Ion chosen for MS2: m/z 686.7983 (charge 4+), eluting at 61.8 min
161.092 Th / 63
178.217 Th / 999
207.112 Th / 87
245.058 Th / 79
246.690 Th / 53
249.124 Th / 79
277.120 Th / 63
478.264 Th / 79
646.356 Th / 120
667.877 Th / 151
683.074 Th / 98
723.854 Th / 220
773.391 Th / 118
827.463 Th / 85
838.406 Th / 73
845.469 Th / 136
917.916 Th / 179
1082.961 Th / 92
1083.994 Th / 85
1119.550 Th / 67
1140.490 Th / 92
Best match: TSFEDGSGEC(cam)EVFC(cam)K(gg)NHPAPFSK, 0.90
Bond coverage: 7 of 22; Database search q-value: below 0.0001; Protein: Heat shock 70 kDa protein 4L (HSPA4L, O95757); Position in protein: 408-430; Residues the ladder does not order: T1-E4, G6-E9, C10-E11, F13-H17, P18-A19, P20-K23
Peaks accounted for: {"161.092": "a2", "478.264": "y4", "646.356": "y6", "723.854": "y11++", "773.391": "y12++", "917.916": "y14++", "1082.961": "y18++", "1140.490": "y19++"}

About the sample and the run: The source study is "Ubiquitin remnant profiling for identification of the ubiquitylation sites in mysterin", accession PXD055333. The sample was sourced from Homo sapiens. Sample details: strain: HEK293T; material: cells; genotype: mysterin RING finger and RZ finger mutant (H4014N/H4509A) overexpression; extract: K-ε-GG ubiquitin remnant peptide enrichment. The protease here was trypsin. Spectra were acquired by HCD fragmentation; the instrument was Orbitrap Fusion Lumos.